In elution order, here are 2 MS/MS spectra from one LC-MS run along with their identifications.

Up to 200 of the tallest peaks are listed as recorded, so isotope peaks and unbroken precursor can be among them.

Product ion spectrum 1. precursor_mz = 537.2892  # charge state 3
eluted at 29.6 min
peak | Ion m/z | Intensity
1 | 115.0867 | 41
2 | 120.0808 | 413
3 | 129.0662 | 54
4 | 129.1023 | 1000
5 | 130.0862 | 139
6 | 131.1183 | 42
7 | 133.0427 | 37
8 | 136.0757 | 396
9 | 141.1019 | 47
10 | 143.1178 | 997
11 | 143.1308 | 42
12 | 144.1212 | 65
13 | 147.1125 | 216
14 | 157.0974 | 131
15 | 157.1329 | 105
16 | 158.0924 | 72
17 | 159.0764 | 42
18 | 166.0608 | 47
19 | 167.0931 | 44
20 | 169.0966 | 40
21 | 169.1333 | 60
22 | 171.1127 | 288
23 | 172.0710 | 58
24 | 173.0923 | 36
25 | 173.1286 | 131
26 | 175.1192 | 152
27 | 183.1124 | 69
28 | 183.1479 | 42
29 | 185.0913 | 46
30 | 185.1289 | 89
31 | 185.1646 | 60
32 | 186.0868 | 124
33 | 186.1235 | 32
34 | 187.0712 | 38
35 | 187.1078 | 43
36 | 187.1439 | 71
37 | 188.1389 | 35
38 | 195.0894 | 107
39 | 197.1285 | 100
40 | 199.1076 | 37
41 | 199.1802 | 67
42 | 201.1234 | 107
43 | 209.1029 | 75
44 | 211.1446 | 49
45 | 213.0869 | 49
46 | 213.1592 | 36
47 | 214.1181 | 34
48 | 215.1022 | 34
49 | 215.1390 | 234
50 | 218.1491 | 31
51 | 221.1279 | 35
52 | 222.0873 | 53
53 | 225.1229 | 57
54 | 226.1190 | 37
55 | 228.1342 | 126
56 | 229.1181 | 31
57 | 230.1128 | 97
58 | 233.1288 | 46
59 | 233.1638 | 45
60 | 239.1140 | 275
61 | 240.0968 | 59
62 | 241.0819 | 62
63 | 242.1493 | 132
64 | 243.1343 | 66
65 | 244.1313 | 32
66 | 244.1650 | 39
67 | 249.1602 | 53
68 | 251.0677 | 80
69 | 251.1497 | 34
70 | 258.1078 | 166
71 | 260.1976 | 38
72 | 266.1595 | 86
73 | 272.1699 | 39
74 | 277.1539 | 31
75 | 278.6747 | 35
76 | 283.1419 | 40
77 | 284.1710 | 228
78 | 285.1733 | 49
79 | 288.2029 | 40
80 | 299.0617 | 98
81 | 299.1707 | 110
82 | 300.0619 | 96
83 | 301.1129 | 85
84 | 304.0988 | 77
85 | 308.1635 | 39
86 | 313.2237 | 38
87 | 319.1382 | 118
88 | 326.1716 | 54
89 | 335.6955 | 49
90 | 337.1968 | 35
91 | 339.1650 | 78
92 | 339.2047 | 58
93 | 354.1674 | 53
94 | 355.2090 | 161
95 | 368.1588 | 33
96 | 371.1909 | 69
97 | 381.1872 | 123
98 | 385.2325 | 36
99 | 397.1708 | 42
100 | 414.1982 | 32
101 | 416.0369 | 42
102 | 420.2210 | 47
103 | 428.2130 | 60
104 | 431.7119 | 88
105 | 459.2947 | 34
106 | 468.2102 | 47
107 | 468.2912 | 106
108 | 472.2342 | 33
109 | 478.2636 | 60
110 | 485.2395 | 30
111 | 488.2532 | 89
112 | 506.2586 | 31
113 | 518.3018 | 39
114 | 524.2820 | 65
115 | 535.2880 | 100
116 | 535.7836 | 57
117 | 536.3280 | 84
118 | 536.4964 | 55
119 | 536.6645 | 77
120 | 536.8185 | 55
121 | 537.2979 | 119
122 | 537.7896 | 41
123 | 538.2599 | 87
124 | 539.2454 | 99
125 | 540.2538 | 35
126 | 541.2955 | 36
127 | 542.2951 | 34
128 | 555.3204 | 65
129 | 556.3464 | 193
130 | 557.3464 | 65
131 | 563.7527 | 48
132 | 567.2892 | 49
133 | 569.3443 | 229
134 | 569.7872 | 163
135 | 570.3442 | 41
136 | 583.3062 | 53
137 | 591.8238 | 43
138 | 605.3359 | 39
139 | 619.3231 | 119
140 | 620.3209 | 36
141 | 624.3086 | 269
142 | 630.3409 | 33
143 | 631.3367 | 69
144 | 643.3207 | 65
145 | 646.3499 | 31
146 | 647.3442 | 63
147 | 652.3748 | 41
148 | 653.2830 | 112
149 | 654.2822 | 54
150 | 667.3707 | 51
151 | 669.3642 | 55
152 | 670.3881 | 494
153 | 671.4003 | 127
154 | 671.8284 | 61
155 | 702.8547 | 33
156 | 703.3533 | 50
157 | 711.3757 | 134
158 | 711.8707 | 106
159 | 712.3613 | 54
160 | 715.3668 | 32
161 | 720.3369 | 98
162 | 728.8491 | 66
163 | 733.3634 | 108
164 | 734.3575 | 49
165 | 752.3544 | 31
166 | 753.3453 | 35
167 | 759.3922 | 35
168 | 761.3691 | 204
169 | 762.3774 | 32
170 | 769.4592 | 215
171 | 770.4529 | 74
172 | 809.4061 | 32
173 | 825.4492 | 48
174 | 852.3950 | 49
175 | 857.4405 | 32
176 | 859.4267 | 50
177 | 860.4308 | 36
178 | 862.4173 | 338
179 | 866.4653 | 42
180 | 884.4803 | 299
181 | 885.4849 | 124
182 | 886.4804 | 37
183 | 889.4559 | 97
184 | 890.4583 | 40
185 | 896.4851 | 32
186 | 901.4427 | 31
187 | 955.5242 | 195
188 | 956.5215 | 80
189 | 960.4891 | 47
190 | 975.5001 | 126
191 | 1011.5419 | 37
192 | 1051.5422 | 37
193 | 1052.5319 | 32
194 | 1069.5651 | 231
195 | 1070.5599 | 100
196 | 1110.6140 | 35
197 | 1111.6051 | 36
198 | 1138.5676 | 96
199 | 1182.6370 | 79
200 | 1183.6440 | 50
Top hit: GLQEINADVTTLAHK
Reliability: 99%
Monoisotopic mass: 1608.8471 Da | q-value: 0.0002 | Observed mass: 1608.846 Da
Fragment assignments: y1-H2O = 129.1023 | a2 = 143.1178 | y6 = 670.3881 | y8 = 884.4803 | b2 = 171.1127 | y10 = 1069.5651 | y5 = 569.3443 | y2 = 284.1710 | y1 = 147.1125 | y7 = 769.4592 | y9 = 955.5242 | y3 = 355.2090 | y1-NH3 = 130.0862 | y13-H2O^2 = 711.3757 | y8 M+1 = 885.4849 | b3 = 299.1707 | y4 = 468.2912 | y10 M+1 = 1070.5599 | y10^2 = 535.2880 | y2-H2O = 266.1595 | int. NAD = 301.1129 | y9 M+1 = 956.5215 | y11 = 1182.6370 | int. LQE = 371.1909 | a2 M+1 = 144.1212 | y12-H2O^2 = 647.3442 | y9^2 = 478.2636 | b4 = 428.2130 | y11-NH3^2 = 583.3062 | y11 M+1 = 1183.6440 | y2 M+1 = 285.1733 | y6^2 = 335.6955 | y11^2 = 591.8238 | y8-H2O = 866.4653 | y6-H2O = 652.3748 | y5 M+1 = 570.3442 | y8 M+2 = 886.4804 | y10-H2O = 1051.5422 | y7^2 = 385.2325 | b5 = 541.2955 | y3-H2O = 337.1968 | int. INAD = 414.1982 | y10-NH3 = 1052.5319
Probably co-isolated: GVNGFYITHGFSGTR [z=3] - b2 = 157.0974 | y1 = 175.1192 | y4 = 420.2210 | y5 = 567.2892 | y6 = 624.3086 | y7 = 761.3691 | y8 = 862.4173 | y9 = 975.5001 | y10 = 1138.5676

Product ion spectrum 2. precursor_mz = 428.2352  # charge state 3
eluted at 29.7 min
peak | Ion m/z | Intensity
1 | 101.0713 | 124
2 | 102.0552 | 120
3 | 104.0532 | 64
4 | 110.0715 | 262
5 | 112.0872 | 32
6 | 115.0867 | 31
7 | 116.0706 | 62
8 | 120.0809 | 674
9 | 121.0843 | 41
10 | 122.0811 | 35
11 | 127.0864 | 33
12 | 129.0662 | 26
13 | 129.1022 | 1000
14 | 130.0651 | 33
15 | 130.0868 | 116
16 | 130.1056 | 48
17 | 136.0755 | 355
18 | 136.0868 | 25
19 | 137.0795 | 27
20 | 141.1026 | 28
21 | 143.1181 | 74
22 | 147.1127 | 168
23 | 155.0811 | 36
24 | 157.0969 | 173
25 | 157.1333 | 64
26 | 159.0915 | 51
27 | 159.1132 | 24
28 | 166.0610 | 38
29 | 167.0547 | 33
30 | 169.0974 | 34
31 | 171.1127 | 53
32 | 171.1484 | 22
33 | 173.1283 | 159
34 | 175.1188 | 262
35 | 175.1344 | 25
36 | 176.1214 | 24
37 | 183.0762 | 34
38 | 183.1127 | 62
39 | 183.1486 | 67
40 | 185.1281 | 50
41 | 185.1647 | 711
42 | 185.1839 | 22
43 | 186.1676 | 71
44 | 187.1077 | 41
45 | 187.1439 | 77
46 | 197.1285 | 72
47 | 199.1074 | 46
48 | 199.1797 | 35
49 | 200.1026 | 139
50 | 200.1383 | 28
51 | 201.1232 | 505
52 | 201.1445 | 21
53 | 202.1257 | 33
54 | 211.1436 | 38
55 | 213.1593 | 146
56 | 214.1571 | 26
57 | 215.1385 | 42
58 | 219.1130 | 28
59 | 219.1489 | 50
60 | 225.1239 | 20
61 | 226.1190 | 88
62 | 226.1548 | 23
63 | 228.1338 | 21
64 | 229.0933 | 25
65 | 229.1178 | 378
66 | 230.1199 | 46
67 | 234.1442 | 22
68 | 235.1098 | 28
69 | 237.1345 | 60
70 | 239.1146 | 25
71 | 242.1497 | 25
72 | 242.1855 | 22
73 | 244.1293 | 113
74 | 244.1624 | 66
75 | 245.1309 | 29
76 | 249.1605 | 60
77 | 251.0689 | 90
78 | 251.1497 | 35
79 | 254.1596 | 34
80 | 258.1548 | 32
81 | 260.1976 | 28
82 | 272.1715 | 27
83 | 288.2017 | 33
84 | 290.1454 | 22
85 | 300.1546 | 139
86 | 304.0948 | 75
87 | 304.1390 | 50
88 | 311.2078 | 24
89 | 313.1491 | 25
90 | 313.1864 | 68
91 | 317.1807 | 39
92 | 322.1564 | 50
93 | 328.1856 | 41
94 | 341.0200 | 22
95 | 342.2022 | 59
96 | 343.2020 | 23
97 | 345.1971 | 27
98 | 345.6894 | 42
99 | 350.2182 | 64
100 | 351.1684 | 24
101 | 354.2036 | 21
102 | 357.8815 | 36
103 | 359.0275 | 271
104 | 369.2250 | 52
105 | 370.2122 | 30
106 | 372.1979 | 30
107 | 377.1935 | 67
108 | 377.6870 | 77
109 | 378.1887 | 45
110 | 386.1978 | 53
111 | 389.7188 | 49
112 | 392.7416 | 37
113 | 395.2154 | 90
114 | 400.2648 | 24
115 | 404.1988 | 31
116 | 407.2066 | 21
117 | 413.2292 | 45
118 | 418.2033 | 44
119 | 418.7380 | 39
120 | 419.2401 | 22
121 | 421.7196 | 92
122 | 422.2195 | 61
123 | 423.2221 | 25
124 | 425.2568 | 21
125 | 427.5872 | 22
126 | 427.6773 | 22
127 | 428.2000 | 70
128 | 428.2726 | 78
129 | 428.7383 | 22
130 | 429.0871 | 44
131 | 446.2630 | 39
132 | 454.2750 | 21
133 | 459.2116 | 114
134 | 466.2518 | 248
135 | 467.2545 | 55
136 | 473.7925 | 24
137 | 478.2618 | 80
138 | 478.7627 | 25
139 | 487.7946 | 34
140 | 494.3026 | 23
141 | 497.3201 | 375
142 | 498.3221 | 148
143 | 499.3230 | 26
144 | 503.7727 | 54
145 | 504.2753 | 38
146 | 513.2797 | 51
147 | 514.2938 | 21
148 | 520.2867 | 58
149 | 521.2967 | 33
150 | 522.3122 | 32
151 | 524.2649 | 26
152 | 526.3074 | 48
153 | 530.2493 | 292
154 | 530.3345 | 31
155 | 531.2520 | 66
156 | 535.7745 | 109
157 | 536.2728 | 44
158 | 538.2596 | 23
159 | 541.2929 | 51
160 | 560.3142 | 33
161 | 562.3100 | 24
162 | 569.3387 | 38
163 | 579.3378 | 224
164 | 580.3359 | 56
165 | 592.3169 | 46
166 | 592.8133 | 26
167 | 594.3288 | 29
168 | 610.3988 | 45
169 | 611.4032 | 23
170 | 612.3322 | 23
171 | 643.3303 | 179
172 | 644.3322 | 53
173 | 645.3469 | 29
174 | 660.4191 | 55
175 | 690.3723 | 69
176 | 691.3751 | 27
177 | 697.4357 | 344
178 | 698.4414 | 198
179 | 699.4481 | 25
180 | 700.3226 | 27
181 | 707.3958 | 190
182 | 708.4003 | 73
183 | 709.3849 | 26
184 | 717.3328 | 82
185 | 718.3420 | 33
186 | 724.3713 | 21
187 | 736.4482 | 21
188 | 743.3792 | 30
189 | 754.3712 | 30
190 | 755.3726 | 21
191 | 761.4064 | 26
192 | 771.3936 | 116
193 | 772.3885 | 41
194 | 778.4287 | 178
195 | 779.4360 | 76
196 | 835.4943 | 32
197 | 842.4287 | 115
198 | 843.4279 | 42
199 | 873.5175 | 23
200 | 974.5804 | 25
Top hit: VLDLAQIAHM(ox)R
Reliability: 99%
Monoisotopic mass: 1281.6863 Da | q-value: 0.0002 | Observed mass: 1281.684 Da
Fragment assignments: a2 = 185.1647 | y4 = 530.2493 | immonium H = 110.0715 | y1 = 175.1188 | y4-CH4SO = 466.2518 | y5-CH4SO = 579.3378 | y6-CH4SO = 707.3958 | y5 = 643.3303 | y7-CH4SO = 778.4287 | b2 = 213.1593 | int. DLA = 300.1546 | immonium Q = 101.0713 | y6 = 771.3936 | y7 = 842.4287 | y3 = 459.2116 | y9^2 = 535.7745 | y7^2 = 421.7196 | y10^3 = 395.2154 | y8^2 = 478.2618 | y6-NH3^2 = 377.6870 | y7-CH4SO M+1 = 779.4360 | y6-CH4SO M+1 = 708.4003 | a2 M+1 = 186.1676 | int. LAQ = 313.1864 | y4 M+1 = 531.2520 | immonium M = 104.0532 | y7^2 M+1 = 422.2195 | int. LDL = 342.2022 | y5-CH4SO M+1 = 580.3359 | y4-CH4SO M+1 = 467.2545 | y9-CH4SO^2 = 503.7727 | y6^2 = 386.1978 | y5 M+1 = 644.3322 | y2 = 322.1564 | y7-CH4SO^2 = 389.7188 | y10^2 = 592.3169 | y6-NH3^2 M+1 = 378.1887 | y9^2 M+1 = 536.2728 | y7 M+1 = 843.4279 | b3 = 328.1856 | y8-CH4SO^2 = 446.2630 | y9-CH4SO^2 M+1 = 504.2753 | y10-CH4SO^2 = 560.3142 | y2-CH4SO = 258.1548 | immonium R-NH3 = 112.0872 | y6-NH3 = 754.3712 | y10^2 M+1 = 592.8133 | y8^2 M+1 = 478.7627 | y1 M+1 = 176.1214 | b5-H2O = 494.3026 | int. LDL M+1 = 343.2020 | y6-NH3 M+1 = 755.3726 | y6-CH4SO^2 = 354.2036

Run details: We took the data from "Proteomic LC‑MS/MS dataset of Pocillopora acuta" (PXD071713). The sample was sourced from Pocillopora acuta. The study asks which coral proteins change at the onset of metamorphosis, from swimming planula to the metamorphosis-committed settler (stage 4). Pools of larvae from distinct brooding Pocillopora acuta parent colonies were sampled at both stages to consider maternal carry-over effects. The sample: material: whole larvae (pool of 10); time: stage 4 settler. The proteins had been digested by trypsin. The spectra come from Q Exactive HF, and fragmentation was by HCD.